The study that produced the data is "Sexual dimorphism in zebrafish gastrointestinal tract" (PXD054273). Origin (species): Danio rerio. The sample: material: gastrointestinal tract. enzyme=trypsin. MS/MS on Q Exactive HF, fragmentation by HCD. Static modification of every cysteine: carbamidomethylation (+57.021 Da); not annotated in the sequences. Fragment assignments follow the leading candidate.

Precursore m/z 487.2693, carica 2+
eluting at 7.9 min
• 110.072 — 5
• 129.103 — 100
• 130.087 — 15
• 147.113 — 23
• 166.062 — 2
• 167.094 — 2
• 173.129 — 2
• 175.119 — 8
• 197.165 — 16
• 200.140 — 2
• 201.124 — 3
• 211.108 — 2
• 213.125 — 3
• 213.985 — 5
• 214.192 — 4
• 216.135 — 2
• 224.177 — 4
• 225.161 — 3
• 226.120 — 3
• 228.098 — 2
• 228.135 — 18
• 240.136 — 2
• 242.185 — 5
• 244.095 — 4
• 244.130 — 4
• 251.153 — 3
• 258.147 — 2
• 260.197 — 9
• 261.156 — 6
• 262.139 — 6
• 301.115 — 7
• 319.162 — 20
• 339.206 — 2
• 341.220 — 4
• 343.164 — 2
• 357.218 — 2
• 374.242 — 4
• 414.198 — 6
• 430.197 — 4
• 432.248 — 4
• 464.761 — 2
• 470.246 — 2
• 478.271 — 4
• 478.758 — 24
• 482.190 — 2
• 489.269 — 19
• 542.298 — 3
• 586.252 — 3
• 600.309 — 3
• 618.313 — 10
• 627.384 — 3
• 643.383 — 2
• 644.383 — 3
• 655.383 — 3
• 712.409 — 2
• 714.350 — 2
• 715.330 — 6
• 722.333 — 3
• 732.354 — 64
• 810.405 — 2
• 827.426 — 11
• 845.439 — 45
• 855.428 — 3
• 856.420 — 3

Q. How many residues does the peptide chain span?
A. 9 residues in total.

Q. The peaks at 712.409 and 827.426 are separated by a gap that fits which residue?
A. The interval measures 115.017 and matches aspartate (D), residue mass 115.027.

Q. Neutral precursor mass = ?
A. In daltons, 972.524, from (m/z − 1.00728) × 2.

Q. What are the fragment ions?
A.
y1+ 147.113
y2+ 262.139
y3+ 319.162
y4+ 432.248
y5+ 489.269
y6+ 618.313
y7+ 732.354
y8+ 845.439
b2+ 242.185
b5+ 542.298
b6+ 655.383
b7+ 712.409
b8+ 827.426
y1-H2O+ 129.103
y1-NH3+ 130.087
y2-H2O+ 244.130
y6-H2O+ 600.309
y7-H2O+ 714.350
y7-NH3+ 715.330
b2-H2O+ 224.177
b2-NH3+ 225.161
b3-NH3+ 339.206
b8-NH3+ 810.405
a2+ 214.192
a6+ 627.384
prec-H2O++ 478.271
prec-NH3++ 478.758
internal-IN-CO 200.140
internal-IN 228.135
internal-NE 244.095
internal-NEG 301.115
internal-GIGD 343.164
internal-INEG 414.198

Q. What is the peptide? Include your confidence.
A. KINEGIGDK (firm)

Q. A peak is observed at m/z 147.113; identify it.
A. Identity of m/z 147.113: y1+ - the last residue (K), charge 1+.

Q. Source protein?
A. ABC-type xenobiotic transporter (abcb4, E7F1E3), residues 186 to 194.